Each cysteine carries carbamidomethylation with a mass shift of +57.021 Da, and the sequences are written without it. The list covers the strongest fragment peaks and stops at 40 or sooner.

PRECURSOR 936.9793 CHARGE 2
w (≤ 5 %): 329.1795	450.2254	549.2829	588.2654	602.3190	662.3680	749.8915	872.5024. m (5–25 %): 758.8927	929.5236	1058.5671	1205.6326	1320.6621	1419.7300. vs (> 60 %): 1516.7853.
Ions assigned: y4 (549.28) | y5 +L (662.37) | y7 +PI (872.50) | y8 +G (929.52) | y9 +E (1058.57) | y10 +F (1205.63) | y11 +D (1320.66) | y12 +V (1419.73) | y13 +P (1516.79) | y13²⁺ (758.89) | y13-H2O²⁺ (749.89) | internal PVDFE (588.27)
Best candidate: GEAVPVDFEGPILVCTR[+14.0157] - 85%; alternatively none of these - 15%
PTMs: methylation on R17; Monoisotopic mass: 1871.9451 Da; Matched intensity: 95%; Bonds covered: 9 of 16; Order not shown by the fragments: G1-V4, P11-I12, V14-R17

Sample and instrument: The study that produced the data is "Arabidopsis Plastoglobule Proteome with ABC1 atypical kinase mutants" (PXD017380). Species: Arabidopsis thaliana. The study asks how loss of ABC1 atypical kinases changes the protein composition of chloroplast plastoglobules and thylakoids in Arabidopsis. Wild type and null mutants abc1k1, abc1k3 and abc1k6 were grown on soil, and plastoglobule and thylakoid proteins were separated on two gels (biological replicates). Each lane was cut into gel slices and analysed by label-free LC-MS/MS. Recorded for this sample: strain: Col-0; time: 2.5 weeks growth; medium: soil, 16 hour photoperiod. Cleaved with trypsin. Measured on Q Exactive.